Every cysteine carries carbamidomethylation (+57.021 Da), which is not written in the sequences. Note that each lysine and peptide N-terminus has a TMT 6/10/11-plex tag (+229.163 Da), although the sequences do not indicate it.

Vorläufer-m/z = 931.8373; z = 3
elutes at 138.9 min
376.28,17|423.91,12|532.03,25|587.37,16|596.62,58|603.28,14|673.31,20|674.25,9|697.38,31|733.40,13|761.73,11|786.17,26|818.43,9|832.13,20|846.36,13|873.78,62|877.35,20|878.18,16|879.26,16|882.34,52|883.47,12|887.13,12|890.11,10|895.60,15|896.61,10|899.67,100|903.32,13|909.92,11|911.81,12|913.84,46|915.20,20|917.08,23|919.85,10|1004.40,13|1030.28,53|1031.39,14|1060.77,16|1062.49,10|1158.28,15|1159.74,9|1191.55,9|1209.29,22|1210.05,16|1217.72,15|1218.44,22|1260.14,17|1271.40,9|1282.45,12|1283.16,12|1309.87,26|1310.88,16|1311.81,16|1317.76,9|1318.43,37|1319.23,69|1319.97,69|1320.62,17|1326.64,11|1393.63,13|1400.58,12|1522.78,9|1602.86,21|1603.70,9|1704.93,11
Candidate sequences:
  ESLNLEDQIESDESELKK, probability 99%
PTMs: only the fixed ones
Calculated mass: 2792.4900 Da
Error: +0.0 ppm
Bonds covered: 14 of 17
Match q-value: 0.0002
From protein: Kinetochore protein Nuf2 (NUF2, Q9BZD4)
Location: 316-333
Organism: Homo sapiens
Fragment assignments:
376.28,y1
423.91,y3^2+
596.62,y6^2+
673.31,b4
674.25,b4 isotope
697.38,y8^2+
733.40,y2
761.73,y9^2+
786.17,b5
818.43,y10^2+
846.36,y3
882.34,y11^2+
909.92,b14^2+
915.20,b6
1004.40,y13^2+
1030.28,b7
1031.39,b7 isotope
1060.77,y14^2+
1062.49,y5
1158.28,b8
1191.55,y6
1209.29,b17^2+ or y17-H2O^2+
1218.44,y17^2+
1271.40,b9
1393.63,y8
1400.58,b10
1522.78,y9

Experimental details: The analysed material came from Homo sapiens. Sample conditions: run type: fraction series; material: hiPSC-derived pancreatic endocrine cells and adult pancreatic islets (mixed in TMT pool); extract: basic pH reversed-phase peptide fraction. For digestion, trypsin was used. Measured on Orbitrap Fusion (CID). Low-resolution MS/MS; allow 0.5 m/z on fragment masses.